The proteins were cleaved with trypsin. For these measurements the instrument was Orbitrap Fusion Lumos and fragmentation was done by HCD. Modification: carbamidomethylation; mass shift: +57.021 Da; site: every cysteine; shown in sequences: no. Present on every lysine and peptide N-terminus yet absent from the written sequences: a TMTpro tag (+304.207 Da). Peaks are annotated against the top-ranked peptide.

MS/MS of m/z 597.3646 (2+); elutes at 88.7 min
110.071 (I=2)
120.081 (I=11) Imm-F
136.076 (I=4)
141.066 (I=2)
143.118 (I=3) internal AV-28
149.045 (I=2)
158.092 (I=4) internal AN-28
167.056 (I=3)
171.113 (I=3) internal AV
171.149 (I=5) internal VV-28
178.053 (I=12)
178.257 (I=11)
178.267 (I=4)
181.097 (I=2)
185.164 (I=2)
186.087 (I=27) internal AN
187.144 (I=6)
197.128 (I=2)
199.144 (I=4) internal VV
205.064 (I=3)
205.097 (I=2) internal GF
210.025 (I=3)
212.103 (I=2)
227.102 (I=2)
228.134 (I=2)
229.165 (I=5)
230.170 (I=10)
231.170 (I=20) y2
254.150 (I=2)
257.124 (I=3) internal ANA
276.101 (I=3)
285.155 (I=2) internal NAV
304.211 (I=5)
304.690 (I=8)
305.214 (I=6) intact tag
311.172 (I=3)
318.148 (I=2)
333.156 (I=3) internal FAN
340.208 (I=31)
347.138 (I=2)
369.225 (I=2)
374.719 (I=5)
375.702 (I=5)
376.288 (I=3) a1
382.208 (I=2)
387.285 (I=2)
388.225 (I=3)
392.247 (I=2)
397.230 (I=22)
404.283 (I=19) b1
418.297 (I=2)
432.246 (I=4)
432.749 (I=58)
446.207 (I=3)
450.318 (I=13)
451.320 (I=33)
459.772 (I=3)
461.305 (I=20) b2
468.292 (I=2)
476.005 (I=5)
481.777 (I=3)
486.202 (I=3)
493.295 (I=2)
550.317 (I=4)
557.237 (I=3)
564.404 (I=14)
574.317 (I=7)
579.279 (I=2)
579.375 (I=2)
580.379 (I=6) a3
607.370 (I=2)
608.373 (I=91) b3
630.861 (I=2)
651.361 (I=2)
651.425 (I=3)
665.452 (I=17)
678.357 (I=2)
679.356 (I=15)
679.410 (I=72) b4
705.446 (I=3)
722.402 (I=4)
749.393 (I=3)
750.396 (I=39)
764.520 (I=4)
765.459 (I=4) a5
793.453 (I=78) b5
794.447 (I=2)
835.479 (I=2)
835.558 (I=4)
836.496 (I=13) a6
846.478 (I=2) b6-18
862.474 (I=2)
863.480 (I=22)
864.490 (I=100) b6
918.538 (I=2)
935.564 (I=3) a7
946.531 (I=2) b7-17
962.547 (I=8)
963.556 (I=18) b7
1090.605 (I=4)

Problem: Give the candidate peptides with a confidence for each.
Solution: VGFANAVVL
Match probability: 99%

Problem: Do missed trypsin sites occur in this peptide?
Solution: Zero missed sites.